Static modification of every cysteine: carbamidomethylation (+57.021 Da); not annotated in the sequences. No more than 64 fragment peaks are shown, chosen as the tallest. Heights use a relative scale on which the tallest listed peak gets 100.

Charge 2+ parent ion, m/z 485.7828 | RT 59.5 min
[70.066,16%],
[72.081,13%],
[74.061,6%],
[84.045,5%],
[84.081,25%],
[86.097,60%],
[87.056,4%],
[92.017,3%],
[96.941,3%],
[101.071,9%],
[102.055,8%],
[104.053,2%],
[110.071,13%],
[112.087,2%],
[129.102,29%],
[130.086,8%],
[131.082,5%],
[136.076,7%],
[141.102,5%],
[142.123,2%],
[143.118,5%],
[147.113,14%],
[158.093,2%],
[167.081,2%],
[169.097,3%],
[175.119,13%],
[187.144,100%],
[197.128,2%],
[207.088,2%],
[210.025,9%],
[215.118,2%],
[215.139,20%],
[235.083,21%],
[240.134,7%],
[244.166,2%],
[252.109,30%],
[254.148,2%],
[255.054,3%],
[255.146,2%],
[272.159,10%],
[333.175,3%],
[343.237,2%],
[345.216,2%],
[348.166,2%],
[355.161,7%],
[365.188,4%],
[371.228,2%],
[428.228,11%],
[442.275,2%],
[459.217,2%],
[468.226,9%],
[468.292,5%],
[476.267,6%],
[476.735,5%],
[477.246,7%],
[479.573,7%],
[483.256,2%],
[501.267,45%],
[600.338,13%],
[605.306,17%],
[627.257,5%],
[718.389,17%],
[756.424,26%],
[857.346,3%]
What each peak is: 147.113 = y1 +K, 333.175 = y3 +AD, 501.267 = y5 +PA, 600.338 = y6 +V, 756.424 = y8 +GV, 215.139 = b2 +TL, 272.159 = b3 +G, 371.228 = b4 +V, 129.102 = y1-H2O, 130.086 = y1-NH3, 483.256 = y5-H2O, 197.128 = b2-H2O, 254.148 = b3-H2O, 74.061 = a1, 187.144 = a2, 244.166 = a3, 141.102 = PA-CO internal, 169.097 = PA internal, 240.134 = PAA internal, 355.161 = PAAD internal, 70.066 = Imm-P, 72.081 = Imm-V, 84.081 = Imm-K-NH3, 86.097 = Imm-L/I
Peptide: TLGVVPAADK [0.99]
Modified residues: none
Monoisotopic mass: 969.5495 Da
Error: +1.6 ppm
Intensity explained: 62%
Cleavages seen: 6 of 9
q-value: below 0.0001
Order not fixed by the main ion series: T1-L2, P6-A7, A8-D9

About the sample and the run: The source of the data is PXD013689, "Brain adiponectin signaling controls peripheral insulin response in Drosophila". The analysed material came from Drosophila melanogaster. Sample details: material: whole larvae lysate; extract: anti-Myc immunoprecipitation. The peptides result from digestion with trypsin. Instrument used: Q Exactive.